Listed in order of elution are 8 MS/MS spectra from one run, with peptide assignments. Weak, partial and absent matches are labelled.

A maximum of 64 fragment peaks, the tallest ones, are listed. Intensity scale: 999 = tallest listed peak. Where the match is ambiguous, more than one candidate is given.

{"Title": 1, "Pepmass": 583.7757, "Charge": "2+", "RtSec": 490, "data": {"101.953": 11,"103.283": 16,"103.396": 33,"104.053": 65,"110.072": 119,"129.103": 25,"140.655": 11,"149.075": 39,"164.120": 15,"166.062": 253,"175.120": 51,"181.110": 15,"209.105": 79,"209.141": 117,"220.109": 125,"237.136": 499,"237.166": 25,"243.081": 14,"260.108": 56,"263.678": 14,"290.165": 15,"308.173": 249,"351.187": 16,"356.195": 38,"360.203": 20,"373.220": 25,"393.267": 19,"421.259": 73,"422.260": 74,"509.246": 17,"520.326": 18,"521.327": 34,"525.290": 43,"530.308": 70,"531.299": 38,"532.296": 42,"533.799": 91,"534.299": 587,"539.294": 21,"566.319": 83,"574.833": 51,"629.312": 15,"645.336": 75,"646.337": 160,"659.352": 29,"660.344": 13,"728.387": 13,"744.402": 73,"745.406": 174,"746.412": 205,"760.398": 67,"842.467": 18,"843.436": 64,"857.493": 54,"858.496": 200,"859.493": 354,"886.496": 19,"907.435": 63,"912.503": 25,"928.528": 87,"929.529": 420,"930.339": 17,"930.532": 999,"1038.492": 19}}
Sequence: MQM[+15.9949]TEGIANR [good]
Mass error: +12.7 ppm
Share of listed intensity explained: 8%
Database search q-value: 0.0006
Stretches of unproven order: M1-Q2, G6-I7, A8-N9
Peak labels: 530.31: y5; 760.40: y7; 104.05: immonium M; 843.44: y8-CH4SO; 907.44: y8; 260.11: b2; 175.12: y1; 659.35: y6; 360.20: y3; 509.25: y9-H2O^2+; 243.08: b2-NH3
Likely co-fragmented peptide: VHALVNGTPTR/2 at m/z 582.83, with 237.14: b2; 308.17: b3; 373.22: y3; 421.26: b4; 520.33: b5; 645.34: y6; 744.40: y7; 857.49: y8; 928.53: y9

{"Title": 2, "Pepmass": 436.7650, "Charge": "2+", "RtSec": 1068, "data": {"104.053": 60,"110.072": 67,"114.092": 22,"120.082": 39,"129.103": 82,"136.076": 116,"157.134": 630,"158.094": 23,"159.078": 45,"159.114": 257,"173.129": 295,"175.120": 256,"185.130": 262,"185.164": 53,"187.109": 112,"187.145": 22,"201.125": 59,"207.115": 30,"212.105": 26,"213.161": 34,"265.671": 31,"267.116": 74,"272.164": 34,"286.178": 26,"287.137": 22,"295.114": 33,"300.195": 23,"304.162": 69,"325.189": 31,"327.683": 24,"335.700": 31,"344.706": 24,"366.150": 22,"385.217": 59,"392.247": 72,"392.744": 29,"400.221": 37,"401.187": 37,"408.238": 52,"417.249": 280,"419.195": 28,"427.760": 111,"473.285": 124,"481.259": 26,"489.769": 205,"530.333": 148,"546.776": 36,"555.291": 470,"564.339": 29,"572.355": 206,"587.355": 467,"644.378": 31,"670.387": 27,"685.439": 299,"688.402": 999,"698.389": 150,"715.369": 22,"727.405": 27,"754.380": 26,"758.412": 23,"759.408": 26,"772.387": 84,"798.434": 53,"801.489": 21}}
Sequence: ALTGIIER [firm]
Mass error: +3.1 ppm
Share of listed intensity explained: 51%
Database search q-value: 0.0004
Stretches of unproven order: none
Peak labels: 688.40: y6; 157.13: a2; 587.36: y5; 417.25: y3; 185.13: b2; 175.12: y1; 530.33: y4; 427.76: prec-H2O^2+; 392.25: y7-H2O^2+; 304.16: y2; 159.08: internal TG; 400.22: y3-NH3; 272.16: internal LTG; 265.67: y4^2+; 335.70: y6-H2O^2+; 325.19: b4-H2O; 670.39: y6-H2O; 286.18: b3; 344.71: y6^2+; 158.09: y1-NH3; 287.14: y2-NH3; 801.49: y7
Likely co-fragmented peptide: SVIVNALR/2 at m/z 436.27, with 187.11: b2; 300.20: b3; 473.29: y4; 572.36: y5; 685.44: y6

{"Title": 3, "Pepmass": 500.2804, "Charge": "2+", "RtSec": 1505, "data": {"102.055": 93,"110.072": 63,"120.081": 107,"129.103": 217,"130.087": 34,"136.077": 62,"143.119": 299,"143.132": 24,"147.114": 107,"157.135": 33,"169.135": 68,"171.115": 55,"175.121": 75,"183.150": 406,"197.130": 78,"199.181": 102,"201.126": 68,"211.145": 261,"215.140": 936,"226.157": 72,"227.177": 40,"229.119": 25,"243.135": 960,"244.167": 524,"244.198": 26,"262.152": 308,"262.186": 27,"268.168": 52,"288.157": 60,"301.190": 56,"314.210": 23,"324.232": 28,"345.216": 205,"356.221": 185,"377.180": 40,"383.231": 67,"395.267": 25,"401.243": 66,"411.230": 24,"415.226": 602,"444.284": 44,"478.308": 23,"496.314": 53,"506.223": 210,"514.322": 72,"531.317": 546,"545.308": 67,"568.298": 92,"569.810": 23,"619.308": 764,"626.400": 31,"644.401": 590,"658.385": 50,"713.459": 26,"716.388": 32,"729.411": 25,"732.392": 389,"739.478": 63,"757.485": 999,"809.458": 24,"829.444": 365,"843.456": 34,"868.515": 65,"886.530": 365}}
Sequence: GLPLLEDSR [firm]
Mass error: +6.6 ppm
Share of listed intensity explained: 29%
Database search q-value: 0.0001
Stretches of unproven order: G1-L2
Peak labels: 619.31: y5; 415.23: y7^2+; 732.39: y6; 829.44: y7; 262.15: y2; 143.12: a2; 506.22: y4; 102.06: immonium E; 568.30: internal PLLED; 175.12: y1; 171.12: b2; 268.17: b3; 377.18: y3; 324.23: internal LPL
Likely co-fragmented peptide: LELLSVTPK/2 at m/z 500.31, with 147.11: y1; 243.14: b2; 244.17: y2; 345.22: y3; 356.22: b3; 444.28: y4; 531.32: y5; 644.40: y6; 757.49: y7; 886.53: y8

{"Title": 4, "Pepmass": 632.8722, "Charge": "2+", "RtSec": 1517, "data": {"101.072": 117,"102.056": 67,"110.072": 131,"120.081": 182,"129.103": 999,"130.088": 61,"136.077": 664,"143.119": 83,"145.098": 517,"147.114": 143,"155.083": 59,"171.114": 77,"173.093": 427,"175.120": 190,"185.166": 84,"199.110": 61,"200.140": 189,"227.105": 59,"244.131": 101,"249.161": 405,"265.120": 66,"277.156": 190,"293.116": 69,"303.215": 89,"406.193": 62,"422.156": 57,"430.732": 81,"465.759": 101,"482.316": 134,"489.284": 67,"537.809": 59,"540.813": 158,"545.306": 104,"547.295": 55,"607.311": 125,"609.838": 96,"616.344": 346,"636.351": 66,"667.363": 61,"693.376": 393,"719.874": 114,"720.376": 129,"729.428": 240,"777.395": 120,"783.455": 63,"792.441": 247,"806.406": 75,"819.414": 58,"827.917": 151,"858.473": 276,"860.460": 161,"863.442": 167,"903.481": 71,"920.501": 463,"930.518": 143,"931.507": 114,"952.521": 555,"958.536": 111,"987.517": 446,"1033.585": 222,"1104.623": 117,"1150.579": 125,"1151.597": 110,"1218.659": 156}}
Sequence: IAKPGDFYLLK [good]
Mass error: +5.6 ppm
Share of listed intensity explained: 28%
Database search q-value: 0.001
Stretches of unproven order: I1-A2, P4-L10
Peak labels: 129.10: y1-H2O; 136.08: immonium Y; 952.52: y8; 987.52: b9-H2O; 120.08: immonium F; 540.81: y9^2+; 147.11: y1; 130.09: y1-NH3
Likely co-fragmented peptide: TAATDGYNAIQVGFGEKR/3 at m/z 633.32, with 173.09: b2; 175.12: y1; 244.13: b3; 303.22: y2; 636.35: y5; 792.44: y7; 1033.59: y9; 1104.62: y10; 1218.66: y11

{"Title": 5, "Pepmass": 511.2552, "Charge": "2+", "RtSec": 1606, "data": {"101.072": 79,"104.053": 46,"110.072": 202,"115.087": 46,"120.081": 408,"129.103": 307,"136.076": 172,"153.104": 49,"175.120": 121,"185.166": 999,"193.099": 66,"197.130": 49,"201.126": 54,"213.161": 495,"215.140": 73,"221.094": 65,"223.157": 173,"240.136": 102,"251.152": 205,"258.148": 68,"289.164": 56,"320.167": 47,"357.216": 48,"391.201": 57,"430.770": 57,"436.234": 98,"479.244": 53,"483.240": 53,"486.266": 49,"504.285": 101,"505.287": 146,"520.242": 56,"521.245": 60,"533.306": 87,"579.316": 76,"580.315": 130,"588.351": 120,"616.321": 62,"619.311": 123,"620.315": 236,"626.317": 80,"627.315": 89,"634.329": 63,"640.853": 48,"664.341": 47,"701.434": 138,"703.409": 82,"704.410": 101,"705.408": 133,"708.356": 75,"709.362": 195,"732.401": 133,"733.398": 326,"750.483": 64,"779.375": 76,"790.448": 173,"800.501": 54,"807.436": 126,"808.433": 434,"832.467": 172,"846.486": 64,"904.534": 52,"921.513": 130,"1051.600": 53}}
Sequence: EIDDLFGGR [good]
Mass error: +8.0 ppm
Share of listed intensity explained: 10%
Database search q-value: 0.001
Stretches of unproven order: E1-I2, D4-L5
Peak labels: 120.08: immonium F; 175.12: y1; 436.23: y4; 779.38: y7; 215.14: a2; 289.16: y3; 664.34: y6
Likely co-fragmented peptide: HLPMFLSGLTEKR/3 at m/z 510.28, with 251.15: b2; 479.24: b4; 533.31: y4; 626.32: b5; 790.45: y7

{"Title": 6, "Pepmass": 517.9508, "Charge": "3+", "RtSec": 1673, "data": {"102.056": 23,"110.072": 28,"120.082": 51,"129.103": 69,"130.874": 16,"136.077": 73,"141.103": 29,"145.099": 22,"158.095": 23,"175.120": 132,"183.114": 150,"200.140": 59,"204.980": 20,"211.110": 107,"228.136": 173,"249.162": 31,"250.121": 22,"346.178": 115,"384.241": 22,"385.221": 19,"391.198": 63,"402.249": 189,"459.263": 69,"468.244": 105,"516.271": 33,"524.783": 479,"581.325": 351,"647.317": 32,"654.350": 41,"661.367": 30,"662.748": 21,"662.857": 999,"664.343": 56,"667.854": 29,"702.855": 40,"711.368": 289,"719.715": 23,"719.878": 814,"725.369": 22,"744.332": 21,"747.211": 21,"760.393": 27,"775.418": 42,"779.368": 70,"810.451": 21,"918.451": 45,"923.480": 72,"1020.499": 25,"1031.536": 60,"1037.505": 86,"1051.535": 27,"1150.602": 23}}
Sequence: LNYLIRDFDQVR [firm]
Mass error: +6.5 ppm
Share of listed intensity explained: 80%
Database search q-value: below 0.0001
Stretches of unproven order: F8-D9, Q10-V11
Peak labels: 662.86: y10^2+; 719.88: y11^2+; 524.78: y8^2+; 581.33: y9^2+; 711.37: y11-NH3^2+; 402.25: y3; 228.14: b2; 175.12: y1; 211.11: b2-NH3; 468.24: y7^2+; 136.08: immonium Y; 779.37: y6; 391.20: b3; 1031.54: y8-NH3; 200.14: a2; 664.34: y5; 120.08: immonium F; 918.45: y7-NH3; 654.35: y10-NH3^2+; 516.27: y8-NH3^2+; 647.32: y5-NH3; 1150.60: b9; 158.10: y1-NH3; 384.24: y3-H2O; 385.22: y3-NH3

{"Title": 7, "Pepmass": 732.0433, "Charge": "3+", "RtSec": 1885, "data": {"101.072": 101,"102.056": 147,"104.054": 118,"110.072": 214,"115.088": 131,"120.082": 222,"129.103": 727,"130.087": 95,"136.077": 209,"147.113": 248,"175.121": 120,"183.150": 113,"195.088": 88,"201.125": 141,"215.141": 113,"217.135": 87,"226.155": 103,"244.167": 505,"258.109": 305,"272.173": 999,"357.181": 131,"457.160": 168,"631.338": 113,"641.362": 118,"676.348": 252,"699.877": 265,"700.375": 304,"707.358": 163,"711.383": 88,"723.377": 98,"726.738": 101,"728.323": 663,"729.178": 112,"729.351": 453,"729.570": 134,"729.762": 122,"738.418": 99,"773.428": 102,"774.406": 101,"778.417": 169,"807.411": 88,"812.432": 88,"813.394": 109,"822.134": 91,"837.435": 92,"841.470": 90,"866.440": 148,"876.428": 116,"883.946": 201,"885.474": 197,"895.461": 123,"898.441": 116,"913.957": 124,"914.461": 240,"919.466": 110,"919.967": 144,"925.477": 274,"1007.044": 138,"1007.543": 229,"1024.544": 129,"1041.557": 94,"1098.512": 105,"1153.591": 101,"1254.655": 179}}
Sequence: AADVGADLVGKVEAGIPEDDPR [good]
Mass error: +7.6 ppm
Share of listed intensity explained: 29%
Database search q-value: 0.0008
Stretches of unproven order: A1-D3, G5-V9, G10-V12, E13-A14, G15-I16, P17-D20
Peak labels: 272.17: y2; 728.32: y6; 258.11: b3; 457.16: internal PEDD; 102.06: immonium E; 919.97: y18^2+ 13C; 357.18: b4; 115.09: a2; 895.46: b19-H2O^2+; 175.12: y1; 898.44: y8; 919.47: y18^2+; 1098.51: y10; 773.43: b17-H2O^2+; 812.43: b9

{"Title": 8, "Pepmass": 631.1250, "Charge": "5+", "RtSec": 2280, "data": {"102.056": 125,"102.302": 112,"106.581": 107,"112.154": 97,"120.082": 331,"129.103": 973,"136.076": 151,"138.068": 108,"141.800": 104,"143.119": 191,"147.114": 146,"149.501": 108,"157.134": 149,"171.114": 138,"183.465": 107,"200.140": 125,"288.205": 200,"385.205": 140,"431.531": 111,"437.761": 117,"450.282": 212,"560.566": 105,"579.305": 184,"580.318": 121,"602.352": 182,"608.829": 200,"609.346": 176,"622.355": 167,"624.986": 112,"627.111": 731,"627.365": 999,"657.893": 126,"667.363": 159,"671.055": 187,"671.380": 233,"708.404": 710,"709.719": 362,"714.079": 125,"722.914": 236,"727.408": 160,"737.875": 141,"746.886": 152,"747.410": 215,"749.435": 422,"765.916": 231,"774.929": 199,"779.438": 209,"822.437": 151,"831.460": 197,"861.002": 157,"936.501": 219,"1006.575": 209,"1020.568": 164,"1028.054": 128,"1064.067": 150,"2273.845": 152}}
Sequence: KQVSPLDDEFAKDVSEFGSLDELKADIR [tentative]
Peak labels: 120.08: immonium F; 288.21: y2; 608.83: y11^2+; 602.35: y5; 746.89: y13^2+; 737.88: y13-H2O^2+; 102.06: immonium E; 580.32: y10^2+

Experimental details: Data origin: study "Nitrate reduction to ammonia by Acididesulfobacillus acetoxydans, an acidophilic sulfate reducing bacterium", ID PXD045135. In terms of species, the sample is from Acididesulfobacillus acetoxydans. Sample conditions: strain: DSM 29876; material: cells; medium: anoxic basal medium with glycerol and yeast extract; time: mid-exponential phase; treatment: nitrate as electron acceptor (20 mM nitrate). The digest was prepared with trypsin. The peptide ions were fragmented by HCD; the mass spectrometer was Orbitrap Exploris 480.